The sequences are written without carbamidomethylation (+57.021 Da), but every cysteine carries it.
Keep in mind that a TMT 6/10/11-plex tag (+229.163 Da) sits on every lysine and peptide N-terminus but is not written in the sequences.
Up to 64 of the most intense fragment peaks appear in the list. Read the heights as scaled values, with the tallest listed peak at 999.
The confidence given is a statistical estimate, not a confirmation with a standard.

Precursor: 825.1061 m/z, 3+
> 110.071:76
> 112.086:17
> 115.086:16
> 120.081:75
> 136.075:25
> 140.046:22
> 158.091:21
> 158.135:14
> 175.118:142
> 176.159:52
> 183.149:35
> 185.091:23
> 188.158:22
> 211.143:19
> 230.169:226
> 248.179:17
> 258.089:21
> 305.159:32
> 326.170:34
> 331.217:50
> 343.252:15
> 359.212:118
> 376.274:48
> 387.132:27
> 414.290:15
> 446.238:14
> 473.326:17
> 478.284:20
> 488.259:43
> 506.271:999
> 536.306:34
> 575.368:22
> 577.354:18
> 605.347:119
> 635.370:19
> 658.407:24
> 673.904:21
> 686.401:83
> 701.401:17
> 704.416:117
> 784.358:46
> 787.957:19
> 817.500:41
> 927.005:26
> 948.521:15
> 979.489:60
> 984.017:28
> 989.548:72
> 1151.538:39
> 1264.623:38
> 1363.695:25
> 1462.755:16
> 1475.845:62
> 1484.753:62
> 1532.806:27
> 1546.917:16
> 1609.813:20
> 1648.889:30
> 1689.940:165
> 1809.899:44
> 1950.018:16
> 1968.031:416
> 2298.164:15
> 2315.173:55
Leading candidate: EFVVLGDKEVDYDPSFR - 0.99
PTMs: only the fixed ones | Theoretical neutral mass: 2472.2942 Da | Bonds covered: 12 of 16 | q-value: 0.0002 | Organism: Nematostella vectensis
Fragment ions: {"112.086": "immonium R-NH3", "120.081": "immonium F", "136.075": "immonium Y", "158.091": "y1-NH3", "175.118": "y1", "185.091": "internal PS", "230.169": "tag ion", "305.159": "y2-NH3", "331.217": "a1", "359.212": "b1", "478.284": "a2", "488.259": "y4-H2O", "506.271": "y4", "577.354": "a3", "605.347": "b3", "673.904": "b8++", "686.401": "b4-H2O", "701.401": "internal DKEV", "704.416": "b4", "784.358": "y6", "787.957": "b10++", "817.500": "b5", "927.005": "b12++", "989.548": "b7", "1475.845": "b9", "1484.753": "y10", "1689.940": "b11", "1950.018": "b13-H2O", "1968.031": "b13"}

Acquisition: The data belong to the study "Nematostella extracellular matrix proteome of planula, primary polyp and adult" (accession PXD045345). Sample: Nematostella vectensis. The sample was digested using trypsin. Note that the instrument was Q Exactive.